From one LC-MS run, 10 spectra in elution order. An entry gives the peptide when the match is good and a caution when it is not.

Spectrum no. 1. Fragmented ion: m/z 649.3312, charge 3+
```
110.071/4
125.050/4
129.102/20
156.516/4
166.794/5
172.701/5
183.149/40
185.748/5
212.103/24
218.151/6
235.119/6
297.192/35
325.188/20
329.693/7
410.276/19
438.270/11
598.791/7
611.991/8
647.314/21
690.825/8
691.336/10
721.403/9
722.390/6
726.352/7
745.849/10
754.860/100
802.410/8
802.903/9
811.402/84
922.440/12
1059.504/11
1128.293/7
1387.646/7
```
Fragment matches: 110.071 (Imm-H), 129.102 (y1-H2O), 212.103 (b3), 218.151 (y2), 235.119 (internal-PH), 297.192 (a4), 325.188 (b4), 410.276 (a5), 438.270 (b5), 598.791 (y11^2+), 647.314 (y12^2+), 690.825 (y13^2+), 726.352 (y14^2+), 745.849 (y15-H2O^2+), 754.860 (y15^2+), 802.410 (y16-H2O^2+), 802.903 (y16-NH3^2+), 811.402 (y16^2+), 922.440 (y9), 1059.504 (y10)
Peptide: GGPILGASPHHSSSGEEKAK 99%
Modified residues: none
Chemical formula: C82H132N26O29
Error: +3.3 ppm
Protein's organism: Homo sapiens

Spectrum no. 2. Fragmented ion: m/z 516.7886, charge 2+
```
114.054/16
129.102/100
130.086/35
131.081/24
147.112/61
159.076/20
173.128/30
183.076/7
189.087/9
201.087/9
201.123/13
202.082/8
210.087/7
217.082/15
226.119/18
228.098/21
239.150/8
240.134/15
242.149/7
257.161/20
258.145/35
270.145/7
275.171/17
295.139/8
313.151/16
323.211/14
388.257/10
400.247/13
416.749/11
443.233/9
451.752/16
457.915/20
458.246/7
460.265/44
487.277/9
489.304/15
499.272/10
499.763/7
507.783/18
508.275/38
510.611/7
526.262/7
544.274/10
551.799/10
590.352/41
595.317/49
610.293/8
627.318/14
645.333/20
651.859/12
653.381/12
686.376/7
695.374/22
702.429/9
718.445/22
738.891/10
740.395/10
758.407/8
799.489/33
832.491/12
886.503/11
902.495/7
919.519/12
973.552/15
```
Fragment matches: 114.054 (b1), 129.102 (y1-H2O), 130.086 (y1-NH3), 147.112 (y1), 183.076 (b2-H2O), 201.087 (b2), 202.082 (internal-SN), 242.149 (internal-LQ), 257.161 (y2-H2O), 258.145 (y2-NH3), 275.171 (y2), 388.257 (y3), 416.749 (y7^2+), 451.752 (y8-NH3^2+), 460.265 (y8^2+), 489.304 (y4), 507.783 (precursor-H2O^2+), 508.275 (precursor-NH3^2+), 526.262 (b5-H2O), 544.274 (b5), 590.352 (y5), 627.318 (b6-H2O), 718.445 (y6), 740.395 (b7-H2O), 758.407 (b7), 832.491 (y7), 902.495 (y8-NH3), 919.519 (y8)
Peptide: [Acetyl]-ASNKTTLQK 99%
Modified residues: acetylation on the N-terminus
Chemical formula: C43H77N13O16
Error: +1.5 ppm
Protein's organism: Homo sapiens

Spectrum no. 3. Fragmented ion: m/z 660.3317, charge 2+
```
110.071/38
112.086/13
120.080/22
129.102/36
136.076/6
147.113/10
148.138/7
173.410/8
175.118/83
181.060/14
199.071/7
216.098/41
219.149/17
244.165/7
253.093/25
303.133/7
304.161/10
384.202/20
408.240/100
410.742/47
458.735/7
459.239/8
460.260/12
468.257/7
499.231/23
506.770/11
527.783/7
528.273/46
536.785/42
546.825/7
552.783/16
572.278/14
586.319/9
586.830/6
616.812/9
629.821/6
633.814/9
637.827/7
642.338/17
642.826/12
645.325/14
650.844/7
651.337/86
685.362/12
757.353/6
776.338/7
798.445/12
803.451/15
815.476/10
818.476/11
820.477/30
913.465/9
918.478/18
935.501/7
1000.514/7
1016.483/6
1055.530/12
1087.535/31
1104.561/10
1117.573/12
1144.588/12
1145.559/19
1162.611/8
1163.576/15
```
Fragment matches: 112.086 (Imm-R-NH3), 175.118 (y1), 199.071 (b2-NH3), 216.098 (b2), 303.133 (b3), 304.161 (y2), 408.240 (y6^2+), 460.260 (y3), 528.273 (internal-LERE), 552.783 (y9^2+), 572.278 (y4-NH3), 616.812 (y10^2+), 685.362 (y5-NH3), 798.445 (y6-NH3), 815.476 (y6), 913.465 (y7-NH3), 1000.514 (y8-NH3), 1087.535 (y9-NH3), 1104.561 (y9)
Peptide: SQSSDLLERER 99%
Modified residues: none
Chemical formula: C52H90N18O22
Error: +0.9 ppm
Protein's organism: Homo sapiens

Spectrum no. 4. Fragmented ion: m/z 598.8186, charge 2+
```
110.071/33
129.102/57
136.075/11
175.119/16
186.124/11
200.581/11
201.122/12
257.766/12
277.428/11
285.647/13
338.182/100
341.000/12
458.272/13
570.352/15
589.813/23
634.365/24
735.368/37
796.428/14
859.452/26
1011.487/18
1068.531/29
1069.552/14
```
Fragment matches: 136.075 (Imm-Y), 175.119 (y1), 186.124 (b2), 201.122 (internal-LS), 338.182 (y2), 589.813 (precursor-H2O^2+), 859.452 (b9), 1068.531 (y10)
Peptide: KGTGLLSSDYR 99%
Modified residues: none
Chemical formula: C51H85N15O18
Error: +2.5 ppm
Protein's organism: Homo sapiens

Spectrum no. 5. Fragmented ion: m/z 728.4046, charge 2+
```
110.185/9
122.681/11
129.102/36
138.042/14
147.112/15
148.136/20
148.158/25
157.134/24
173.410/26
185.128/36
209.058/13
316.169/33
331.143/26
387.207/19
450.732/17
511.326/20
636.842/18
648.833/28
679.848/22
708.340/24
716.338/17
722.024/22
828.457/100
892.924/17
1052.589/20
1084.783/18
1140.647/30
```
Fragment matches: 129.102 (y1-H2O), 147.112 (y1), 157.134 (a2), 185.128 (b2), 316.169 (b3), 331.143 (internal-MAQ), 387.207 (b4), 828.457 (y7), 1052.589 (y9-NH3), 1140.647 (y10)
Peptide: AIMAQLPQEQKAK 90%
Modified residues: none
Chemical formula: C63H110N18O19S
Error: +2.1 ppm
Protein's organism: Homo sapiens

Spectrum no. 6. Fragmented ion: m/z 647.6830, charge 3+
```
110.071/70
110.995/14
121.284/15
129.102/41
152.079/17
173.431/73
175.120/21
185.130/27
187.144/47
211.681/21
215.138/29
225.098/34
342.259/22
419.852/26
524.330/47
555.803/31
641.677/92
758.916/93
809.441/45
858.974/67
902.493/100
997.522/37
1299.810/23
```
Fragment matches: 110.071 (Imm-H), 175.120 (y1), 185.130 (internal-LA), 225.098 (b2), 524.330 (y10^2+), 641.677 (precursor-H2O^3+), 758.916 (y15^2+), 809.441 (y16^2+), 858.974 (y17^2+), 902.493 (y18^2+)
Peptide: HSVTPAEGDLARPVPPAAR 90%
Modified residues: none
Chemical formula: C84H137N27O26
Error: +2.2 ppm
Protein's organism: Homo sapiens

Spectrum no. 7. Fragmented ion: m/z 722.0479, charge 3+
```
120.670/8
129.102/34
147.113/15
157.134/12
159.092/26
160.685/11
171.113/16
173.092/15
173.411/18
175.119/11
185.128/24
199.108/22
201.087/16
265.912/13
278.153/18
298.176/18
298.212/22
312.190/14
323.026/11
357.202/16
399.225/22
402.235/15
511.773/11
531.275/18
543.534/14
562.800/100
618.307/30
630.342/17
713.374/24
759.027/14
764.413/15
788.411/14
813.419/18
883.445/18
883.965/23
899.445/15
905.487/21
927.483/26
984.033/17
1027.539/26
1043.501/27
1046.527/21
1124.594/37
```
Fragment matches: 171.113 (a2), 175.119 (y1), 199.108 (b2), 298.176 (internal-PLS), 312.190 (b3), 399.225 (b4), 511.773 (b10-H2O^2+), 531.275 (y4), 562.800 (y11^2+), 618.307 (y5), 788.411 (y7), 883.445 (y17^2+), 1027.539 (y10), 1124.594 (y11)
Peptide: TPLSPSPMKTPPAAAVSPMQR 90%
Modified residues: none
Chemical formula: C94H158N26O28S2
Error: +1.8 ppm
Protein's organism: Homo sapiens

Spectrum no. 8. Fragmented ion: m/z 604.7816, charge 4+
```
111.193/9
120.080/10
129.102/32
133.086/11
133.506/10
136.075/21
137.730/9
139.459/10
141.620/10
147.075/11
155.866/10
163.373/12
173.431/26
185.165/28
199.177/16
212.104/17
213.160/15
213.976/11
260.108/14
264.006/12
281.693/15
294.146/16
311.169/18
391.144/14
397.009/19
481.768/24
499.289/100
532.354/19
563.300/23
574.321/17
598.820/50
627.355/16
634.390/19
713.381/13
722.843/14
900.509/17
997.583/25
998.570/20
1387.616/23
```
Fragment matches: 136.075 (Imm-Y), 260.108 (b2), 391.144 (b3), 481.768 (y8^2+), 532.354 (y4), 563.300 (y9^2+), 598.820 (y10^2+)
Peptide: MQMLEDEDDLAYAETEKKTR 90%
Modified residues: none
Chemical formula: C100H162N26O39S2
Error: +1.6 ppm
Protein's organism: Homo sapiens

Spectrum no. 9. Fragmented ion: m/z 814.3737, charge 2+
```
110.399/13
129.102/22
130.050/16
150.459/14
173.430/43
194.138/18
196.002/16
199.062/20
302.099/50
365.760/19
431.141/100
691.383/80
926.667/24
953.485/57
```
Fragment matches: 129.102 (y1-H2O), 130.050 (b1), 302.099 (b3), 431.141 (b4), 691.383 (y6), 953.485 (y8)
Peptide: [Acetyl]-SGDEMIFDPTMSKK 90%
Modified residues: acetylation on the N-terminus
Chemical formula: C69H110N16O25S2
Error: +3.6 ppm
Protein's organism: Homo sapiens

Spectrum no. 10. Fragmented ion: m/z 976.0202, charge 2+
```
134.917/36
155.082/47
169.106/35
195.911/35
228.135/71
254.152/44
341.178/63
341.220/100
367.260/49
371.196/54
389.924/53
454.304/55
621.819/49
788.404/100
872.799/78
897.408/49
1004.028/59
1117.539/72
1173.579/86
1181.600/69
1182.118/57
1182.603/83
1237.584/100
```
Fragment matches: 228.135 (b2), 341.220 (b3), 454.304 (b4), 1173.579 (y13-CH4SO), 1237.584 (y13)
Peptide: NLIIFLGDGM[Oxidation]GVSTVTAAR 60%

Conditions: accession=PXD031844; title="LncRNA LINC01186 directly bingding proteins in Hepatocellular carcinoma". Derived from Homo sapiens. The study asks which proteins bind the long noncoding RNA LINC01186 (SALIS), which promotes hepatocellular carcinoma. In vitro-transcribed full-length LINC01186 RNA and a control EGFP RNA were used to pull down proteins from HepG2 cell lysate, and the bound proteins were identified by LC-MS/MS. Sample conditions: strain: HepG2; material: cell lysate; extract: RNA pulldown, in-gel tryptic digest. Digestion of the proteins employed trypsin. MS instrument: Orbitrap Fusion | fragmentation: HCD.